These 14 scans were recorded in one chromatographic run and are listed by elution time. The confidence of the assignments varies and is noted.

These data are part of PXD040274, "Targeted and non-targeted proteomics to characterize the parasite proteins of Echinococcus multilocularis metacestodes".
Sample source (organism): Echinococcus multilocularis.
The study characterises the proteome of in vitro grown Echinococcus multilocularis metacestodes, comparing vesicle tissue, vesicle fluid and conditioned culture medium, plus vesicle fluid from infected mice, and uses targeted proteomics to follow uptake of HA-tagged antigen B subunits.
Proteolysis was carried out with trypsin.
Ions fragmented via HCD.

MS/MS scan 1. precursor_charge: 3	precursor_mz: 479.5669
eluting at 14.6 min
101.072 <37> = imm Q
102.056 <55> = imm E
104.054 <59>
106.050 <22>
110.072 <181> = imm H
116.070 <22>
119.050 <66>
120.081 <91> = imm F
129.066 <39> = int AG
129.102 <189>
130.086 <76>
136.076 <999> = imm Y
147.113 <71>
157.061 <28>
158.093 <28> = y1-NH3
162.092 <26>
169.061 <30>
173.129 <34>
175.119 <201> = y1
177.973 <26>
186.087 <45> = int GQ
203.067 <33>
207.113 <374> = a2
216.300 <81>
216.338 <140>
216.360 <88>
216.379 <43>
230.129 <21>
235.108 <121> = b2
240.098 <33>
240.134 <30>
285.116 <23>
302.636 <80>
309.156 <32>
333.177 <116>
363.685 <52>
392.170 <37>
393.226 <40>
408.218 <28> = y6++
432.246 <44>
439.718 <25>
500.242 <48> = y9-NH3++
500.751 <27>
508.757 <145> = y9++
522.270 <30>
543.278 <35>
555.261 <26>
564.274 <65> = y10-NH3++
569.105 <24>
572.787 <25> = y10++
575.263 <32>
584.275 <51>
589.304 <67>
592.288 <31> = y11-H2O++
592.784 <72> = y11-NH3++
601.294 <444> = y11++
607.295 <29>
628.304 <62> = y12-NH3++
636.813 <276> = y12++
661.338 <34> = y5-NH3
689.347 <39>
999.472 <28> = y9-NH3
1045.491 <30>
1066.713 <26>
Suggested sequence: YAGQGGSHEAFRR selected as M+1, 99%

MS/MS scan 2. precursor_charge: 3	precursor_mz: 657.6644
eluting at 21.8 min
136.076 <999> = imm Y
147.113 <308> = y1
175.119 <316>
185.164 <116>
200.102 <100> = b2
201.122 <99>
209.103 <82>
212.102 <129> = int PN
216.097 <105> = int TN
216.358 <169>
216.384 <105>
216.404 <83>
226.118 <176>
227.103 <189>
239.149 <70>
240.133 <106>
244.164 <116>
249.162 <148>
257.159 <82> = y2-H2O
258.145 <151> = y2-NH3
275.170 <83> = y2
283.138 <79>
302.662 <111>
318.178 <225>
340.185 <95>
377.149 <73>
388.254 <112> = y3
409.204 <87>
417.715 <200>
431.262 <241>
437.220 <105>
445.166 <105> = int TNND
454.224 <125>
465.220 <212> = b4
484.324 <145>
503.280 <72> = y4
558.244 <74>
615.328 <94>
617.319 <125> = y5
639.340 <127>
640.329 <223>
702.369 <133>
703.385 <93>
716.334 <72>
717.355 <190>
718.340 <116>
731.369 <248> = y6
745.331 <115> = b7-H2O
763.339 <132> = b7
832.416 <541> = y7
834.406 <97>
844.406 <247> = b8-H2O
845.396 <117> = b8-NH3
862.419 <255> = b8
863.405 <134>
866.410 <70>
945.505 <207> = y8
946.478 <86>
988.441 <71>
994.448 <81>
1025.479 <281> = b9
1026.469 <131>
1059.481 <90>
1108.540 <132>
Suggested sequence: AQQHPNSVYITNNDLQK selected as M+1, 99%

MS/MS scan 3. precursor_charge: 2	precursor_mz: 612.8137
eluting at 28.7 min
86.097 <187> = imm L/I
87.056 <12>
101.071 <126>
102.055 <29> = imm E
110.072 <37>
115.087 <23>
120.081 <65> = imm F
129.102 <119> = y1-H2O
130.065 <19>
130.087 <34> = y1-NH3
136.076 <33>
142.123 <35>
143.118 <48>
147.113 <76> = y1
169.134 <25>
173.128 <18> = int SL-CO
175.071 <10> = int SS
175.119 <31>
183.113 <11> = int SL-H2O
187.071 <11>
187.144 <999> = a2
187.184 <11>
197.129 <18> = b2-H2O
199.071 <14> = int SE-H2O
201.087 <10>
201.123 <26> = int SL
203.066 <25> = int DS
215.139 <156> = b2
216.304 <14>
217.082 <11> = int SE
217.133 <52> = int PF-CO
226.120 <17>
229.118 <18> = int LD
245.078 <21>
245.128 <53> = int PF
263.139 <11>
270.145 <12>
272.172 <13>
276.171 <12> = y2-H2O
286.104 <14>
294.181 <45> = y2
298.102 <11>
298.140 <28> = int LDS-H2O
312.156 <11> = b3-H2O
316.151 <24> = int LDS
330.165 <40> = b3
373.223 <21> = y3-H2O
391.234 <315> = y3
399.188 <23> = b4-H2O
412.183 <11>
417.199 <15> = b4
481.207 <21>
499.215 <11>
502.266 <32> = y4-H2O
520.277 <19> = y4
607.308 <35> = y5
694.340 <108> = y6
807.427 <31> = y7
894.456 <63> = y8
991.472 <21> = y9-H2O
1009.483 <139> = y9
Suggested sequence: TLDSLSSEPFK selected as M+1, 99%

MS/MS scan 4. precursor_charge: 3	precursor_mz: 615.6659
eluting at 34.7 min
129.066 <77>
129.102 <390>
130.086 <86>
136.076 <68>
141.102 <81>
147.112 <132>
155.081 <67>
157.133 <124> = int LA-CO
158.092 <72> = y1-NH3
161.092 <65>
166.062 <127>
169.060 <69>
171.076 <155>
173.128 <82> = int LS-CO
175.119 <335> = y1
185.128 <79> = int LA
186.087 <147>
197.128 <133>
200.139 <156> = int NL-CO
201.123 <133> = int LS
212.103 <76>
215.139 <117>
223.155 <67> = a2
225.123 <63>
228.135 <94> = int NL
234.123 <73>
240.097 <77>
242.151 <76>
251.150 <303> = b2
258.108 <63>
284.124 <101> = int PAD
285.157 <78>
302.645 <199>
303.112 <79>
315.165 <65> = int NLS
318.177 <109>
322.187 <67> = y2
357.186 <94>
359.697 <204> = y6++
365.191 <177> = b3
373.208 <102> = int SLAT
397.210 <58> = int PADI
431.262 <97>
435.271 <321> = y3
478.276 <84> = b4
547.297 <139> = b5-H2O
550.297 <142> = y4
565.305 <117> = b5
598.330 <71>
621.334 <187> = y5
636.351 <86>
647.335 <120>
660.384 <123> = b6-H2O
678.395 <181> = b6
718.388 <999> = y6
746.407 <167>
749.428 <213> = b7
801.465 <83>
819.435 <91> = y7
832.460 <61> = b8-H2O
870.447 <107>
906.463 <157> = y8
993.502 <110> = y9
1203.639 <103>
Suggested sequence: IHNLSLATSSTPADIFR selected as M+2, 99%

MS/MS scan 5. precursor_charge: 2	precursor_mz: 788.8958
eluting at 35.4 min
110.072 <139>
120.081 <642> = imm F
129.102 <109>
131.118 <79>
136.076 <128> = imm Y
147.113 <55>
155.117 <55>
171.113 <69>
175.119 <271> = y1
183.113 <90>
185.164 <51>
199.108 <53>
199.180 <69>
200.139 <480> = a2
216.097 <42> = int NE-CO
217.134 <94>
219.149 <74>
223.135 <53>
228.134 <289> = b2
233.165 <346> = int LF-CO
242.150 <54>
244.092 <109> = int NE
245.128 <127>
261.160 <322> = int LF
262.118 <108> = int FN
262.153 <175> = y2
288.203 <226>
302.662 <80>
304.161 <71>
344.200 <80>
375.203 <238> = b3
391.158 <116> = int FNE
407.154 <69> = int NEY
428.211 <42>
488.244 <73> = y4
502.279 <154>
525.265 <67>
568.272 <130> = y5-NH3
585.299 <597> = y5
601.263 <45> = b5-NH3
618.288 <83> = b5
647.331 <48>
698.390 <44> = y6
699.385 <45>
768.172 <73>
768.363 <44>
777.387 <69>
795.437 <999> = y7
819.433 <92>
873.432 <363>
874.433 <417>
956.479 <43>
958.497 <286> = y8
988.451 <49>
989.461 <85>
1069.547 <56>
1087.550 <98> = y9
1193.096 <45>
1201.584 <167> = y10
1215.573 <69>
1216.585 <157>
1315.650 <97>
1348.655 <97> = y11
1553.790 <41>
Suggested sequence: NLFNEYPLPPESR selected as M+1, 99%

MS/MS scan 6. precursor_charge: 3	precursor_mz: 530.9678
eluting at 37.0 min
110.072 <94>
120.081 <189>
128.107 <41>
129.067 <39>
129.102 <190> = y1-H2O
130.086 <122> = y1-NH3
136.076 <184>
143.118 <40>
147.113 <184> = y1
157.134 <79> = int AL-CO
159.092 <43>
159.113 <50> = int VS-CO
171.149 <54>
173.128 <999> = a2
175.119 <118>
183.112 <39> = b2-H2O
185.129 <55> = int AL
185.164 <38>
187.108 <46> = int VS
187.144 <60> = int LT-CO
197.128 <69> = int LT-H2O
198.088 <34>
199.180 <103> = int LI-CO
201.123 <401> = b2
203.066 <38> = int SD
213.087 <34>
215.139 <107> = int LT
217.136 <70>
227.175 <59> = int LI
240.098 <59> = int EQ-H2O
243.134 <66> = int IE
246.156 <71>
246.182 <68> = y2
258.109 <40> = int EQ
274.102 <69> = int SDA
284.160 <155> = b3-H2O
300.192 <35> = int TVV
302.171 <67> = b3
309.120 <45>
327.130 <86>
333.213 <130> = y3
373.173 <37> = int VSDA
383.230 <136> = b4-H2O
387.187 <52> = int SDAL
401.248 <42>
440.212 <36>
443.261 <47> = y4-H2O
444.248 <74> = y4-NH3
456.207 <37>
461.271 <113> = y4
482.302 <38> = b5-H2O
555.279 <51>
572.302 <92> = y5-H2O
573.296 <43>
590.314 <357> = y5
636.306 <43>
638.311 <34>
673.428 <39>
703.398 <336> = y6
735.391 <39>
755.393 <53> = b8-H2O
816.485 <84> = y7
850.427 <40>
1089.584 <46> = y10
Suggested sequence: SLTVVSDALIEQSVK selected as M+2, 99%

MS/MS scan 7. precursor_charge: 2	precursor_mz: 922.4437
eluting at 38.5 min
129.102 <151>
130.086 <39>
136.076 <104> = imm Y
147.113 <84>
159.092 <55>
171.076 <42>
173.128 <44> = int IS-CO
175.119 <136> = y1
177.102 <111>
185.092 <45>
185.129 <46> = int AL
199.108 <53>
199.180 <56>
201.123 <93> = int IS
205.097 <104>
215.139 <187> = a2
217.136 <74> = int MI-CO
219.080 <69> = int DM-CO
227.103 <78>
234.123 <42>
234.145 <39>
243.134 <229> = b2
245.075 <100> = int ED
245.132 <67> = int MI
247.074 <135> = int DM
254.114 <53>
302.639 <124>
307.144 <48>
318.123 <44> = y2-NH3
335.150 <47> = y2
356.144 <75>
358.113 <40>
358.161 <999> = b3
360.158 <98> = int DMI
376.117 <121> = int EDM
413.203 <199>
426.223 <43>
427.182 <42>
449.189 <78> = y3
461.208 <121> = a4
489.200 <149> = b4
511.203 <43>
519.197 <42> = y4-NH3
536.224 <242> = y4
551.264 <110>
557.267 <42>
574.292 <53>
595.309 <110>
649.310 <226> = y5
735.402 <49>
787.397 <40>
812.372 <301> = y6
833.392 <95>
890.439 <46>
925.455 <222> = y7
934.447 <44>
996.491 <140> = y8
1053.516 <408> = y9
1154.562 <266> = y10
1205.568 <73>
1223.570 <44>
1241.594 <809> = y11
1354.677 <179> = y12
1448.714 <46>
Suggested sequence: LEDMISTGALYLSNC[Carbamidomethyl]R selected as M+1, 99%

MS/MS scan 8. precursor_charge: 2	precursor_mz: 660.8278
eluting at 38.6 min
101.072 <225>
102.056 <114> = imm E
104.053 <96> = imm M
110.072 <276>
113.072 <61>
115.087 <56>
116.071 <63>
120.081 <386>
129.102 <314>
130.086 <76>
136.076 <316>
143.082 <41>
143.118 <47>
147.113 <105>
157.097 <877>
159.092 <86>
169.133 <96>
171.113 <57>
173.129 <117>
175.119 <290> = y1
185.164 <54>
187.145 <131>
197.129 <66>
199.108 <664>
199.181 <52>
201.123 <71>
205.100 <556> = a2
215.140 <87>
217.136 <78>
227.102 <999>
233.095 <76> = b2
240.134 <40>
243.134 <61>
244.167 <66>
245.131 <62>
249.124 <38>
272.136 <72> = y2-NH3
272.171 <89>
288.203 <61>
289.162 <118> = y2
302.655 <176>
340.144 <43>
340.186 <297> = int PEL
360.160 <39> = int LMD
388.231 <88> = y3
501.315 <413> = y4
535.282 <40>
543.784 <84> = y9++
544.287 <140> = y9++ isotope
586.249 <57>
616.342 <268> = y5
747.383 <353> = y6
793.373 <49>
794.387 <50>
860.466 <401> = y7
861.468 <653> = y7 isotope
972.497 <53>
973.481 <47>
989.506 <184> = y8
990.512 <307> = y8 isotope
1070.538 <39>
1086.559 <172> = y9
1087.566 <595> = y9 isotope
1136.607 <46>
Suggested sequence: TMPELMDLVNR selected as M+2, 90%

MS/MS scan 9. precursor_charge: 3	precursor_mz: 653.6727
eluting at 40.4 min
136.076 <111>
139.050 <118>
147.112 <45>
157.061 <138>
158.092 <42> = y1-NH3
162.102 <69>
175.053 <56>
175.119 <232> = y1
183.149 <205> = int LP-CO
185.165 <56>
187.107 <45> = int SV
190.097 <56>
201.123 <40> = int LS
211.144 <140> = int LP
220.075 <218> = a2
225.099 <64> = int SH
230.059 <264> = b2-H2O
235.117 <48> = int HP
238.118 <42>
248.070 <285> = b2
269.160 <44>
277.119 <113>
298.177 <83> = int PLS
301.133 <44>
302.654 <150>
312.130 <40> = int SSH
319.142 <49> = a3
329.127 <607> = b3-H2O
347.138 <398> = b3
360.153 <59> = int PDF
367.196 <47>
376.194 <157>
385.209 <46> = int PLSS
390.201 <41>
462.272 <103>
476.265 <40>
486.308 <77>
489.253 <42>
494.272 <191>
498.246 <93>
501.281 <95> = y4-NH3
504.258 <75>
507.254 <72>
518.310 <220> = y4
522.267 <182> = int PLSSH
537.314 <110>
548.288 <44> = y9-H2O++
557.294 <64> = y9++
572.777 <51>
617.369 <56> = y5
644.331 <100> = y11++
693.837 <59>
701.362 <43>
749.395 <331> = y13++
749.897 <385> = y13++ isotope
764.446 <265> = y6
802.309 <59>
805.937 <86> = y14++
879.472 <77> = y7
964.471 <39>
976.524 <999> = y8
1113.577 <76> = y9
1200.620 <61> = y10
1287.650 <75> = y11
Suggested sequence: C[Carbamidomethyl]SVLPLSSHPDFVPFVR selected as M+2, 99%

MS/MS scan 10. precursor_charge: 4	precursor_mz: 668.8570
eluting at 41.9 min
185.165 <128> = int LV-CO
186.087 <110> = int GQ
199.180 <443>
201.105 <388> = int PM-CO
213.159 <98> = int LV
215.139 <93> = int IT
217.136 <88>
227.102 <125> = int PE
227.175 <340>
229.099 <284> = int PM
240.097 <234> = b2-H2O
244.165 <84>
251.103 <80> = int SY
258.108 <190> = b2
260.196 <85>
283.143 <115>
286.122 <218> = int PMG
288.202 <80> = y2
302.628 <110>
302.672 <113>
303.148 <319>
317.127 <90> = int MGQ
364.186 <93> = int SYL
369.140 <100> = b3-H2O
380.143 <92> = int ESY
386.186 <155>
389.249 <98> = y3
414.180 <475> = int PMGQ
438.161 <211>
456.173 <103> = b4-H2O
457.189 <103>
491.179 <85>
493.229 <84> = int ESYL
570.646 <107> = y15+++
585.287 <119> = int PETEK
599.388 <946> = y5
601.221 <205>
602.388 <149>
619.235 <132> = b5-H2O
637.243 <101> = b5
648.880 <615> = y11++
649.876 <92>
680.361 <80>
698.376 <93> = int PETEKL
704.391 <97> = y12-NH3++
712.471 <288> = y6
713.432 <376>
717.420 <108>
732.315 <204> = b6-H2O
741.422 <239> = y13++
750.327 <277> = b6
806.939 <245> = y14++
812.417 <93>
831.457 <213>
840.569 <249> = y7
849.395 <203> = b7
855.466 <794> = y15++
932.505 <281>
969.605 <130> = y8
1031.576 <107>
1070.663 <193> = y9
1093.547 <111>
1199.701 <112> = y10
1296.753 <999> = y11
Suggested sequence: EQESYLVLPMGQPETEKLPITIR selected as M+1, 99%

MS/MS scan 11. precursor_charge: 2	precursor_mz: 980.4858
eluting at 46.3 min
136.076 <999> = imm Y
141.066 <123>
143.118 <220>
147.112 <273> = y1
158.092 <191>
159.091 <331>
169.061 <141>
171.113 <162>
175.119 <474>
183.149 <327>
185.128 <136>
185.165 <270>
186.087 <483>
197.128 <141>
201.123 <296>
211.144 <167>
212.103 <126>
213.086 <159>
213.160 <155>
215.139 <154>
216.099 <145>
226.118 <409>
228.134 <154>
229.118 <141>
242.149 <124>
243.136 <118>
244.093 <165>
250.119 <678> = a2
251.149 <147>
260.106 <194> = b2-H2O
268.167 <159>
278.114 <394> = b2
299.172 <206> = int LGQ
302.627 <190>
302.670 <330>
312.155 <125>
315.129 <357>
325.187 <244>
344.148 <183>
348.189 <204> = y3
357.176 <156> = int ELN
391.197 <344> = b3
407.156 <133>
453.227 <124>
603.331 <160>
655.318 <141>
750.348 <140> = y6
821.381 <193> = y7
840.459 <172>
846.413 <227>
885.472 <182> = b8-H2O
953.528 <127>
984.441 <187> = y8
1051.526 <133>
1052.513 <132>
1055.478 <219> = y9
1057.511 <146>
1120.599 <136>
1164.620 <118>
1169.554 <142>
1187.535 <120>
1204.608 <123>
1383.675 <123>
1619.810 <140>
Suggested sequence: NYLGQTLLAYAC[Carbamidomethyl]ELNSK selected as M+2, 60% / NYLGQ[Deamidated]TLLAYAC[Carbamidomethyl]ELNSK selected as M+1, 30%
Either deamidation, or the instrument picked a heavier isotope.

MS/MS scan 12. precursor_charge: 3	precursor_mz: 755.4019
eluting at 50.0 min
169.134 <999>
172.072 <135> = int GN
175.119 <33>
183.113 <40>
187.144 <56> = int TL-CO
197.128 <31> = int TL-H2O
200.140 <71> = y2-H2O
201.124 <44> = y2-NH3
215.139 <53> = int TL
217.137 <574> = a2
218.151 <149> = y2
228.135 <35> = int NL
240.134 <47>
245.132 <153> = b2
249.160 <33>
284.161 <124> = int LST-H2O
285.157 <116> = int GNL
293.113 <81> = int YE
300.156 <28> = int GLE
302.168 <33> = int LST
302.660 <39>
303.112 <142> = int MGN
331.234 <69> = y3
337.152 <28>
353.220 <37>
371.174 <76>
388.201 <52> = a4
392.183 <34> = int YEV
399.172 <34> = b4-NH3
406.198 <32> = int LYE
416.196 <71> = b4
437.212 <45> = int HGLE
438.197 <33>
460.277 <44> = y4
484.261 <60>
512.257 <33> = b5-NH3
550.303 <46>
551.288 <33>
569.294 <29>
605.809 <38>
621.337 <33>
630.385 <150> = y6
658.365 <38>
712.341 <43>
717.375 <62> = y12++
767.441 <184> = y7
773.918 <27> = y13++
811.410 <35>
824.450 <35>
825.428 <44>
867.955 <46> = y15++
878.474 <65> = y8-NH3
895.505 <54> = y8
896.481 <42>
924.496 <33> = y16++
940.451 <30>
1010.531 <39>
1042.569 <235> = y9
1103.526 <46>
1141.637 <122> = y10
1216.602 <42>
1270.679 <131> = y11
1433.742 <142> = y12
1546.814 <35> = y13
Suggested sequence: LMGNLSTLYEVFQHGLEIAK selected as M+1, 99%

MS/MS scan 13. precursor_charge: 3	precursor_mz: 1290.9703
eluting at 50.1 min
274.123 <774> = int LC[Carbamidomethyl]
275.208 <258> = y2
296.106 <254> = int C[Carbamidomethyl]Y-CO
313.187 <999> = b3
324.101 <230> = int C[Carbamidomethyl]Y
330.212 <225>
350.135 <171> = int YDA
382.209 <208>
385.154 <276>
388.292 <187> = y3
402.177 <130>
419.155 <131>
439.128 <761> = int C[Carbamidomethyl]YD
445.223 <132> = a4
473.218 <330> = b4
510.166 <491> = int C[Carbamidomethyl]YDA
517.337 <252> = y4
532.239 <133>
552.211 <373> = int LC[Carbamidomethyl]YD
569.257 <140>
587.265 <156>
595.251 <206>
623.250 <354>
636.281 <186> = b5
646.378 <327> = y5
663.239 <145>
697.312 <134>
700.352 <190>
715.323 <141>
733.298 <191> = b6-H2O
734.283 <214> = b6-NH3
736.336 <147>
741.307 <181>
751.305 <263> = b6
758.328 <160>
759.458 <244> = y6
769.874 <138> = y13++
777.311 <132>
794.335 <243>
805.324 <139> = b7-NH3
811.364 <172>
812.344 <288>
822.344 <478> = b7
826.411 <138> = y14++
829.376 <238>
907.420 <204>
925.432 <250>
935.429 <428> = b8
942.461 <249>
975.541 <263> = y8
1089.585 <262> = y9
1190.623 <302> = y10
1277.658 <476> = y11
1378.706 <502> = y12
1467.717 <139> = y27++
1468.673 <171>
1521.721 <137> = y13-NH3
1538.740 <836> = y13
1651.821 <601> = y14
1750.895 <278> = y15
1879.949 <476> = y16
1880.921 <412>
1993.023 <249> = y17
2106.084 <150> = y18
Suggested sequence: AQLC[Carbamidomethyl]YDAINGAGTDELALIEVIC[Carbamidomethyl]TSTNSEIEELKK selected as M+2, 98%

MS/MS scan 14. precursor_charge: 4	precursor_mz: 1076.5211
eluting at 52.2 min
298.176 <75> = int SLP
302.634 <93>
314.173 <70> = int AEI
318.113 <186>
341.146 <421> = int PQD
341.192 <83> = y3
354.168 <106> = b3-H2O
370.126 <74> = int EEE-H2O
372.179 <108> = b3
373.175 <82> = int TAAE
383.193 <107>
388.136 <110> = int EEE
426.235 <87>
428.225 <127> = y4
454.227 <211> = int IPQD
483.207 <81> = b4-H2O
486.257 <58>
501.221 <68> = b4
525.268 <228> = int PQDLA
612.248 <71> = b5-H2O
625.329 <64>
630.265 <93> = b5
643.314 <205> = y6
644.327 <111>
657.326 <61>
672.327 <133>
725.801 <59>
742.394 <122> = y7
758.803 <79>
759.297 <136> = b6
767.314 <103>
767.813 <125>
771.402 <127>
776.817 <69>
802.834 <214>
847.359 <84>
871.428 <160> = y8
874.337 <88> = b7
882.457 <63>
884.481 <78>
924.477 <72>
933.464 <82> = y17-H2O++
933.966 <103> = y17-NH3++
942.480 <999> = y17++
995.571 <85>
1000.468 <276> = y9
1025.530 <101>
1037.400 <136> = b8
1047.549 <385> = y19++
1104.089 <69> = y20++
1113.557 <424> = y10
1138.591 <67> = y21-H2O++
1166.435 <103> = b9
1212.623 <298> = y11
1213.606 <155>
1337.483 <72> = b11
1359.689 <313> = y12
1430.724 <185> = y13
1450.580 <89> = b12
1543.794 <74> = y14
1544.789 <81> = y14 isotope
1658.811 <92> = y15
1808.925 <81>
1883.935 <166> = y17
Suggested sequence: ELEEEEDYEGNLTAAEIASLPIPQDLAFVIEEVSQSHGK selected as M+3, 95% / ELEEEEDYEGN[Deamidated]LTAAEIASLPIPQDLAFVIEEVSQSHGK selected as M+2, 5%
Either deamidation, or the instrument picked a heavier isotope.